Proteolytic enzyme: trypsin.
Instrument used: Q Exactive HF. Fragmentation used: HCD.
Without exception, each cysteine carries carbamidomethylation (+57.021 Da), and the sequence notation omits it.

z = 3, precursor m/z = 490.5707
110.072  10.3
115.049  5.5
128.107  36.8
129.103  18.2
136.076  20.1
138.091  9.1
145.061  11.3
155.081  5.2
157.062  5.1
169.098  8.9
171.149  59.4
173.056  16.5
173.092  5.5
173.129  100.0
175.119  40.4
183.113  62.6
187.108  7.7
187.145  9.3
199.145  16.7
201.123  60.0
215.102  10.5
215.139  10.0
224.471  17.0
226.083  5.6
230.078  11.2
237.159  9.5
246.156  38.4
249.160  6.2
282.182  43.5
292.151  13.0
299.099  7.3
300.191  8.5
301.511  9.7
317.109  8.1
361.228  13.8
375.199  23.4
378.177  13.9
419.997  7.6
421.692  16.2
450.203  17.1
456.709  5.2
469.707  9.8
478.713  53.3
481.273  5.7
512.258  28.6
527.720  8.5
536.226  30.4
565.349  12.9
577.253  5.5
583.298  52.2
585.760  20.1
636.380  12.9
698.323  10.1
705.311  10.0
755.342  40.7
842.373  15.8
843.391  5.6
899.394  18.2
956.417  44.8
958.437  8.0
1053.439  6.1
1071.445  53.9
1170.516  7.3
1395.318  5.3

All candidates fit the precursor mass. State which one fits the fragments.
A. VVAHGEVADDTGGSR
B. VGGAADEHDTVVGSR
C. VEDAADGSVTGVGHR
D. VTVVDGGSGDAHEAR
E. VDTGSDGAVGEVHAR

Answer: D

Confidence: confident, 99%
Ions assigned:
immonium H 110.072
internal GG 115.049
internal GS 145.061
internal VV-CO 171.149
internal DG 173.056
a2 173.129
y1 175.119
b2-H2O 183.113
internal VD-CO 187.108
internal VV 199.145
b2 201.123
internal VD 215.102
internal DGG 230.078
y2 246.156
b3-H2O 282.182
y5++ 292.151
b3 300.191
internal DGGS 317.109
y3 375.199
y7++ 378.177
y8++ 421.692
y9++ 450.203
y10-H2O++ 469.707
y10++ 478.713
y4 512.258
y11++ 536.226
y12-NH3++ 577.253
y5 583.298
y12++ 585.760
y6 698.323
y7 755.342
y8 842.373
y9 899.394
y10 956.417
y11-H2O 1053.439
y11 1071.445
y12 1170.516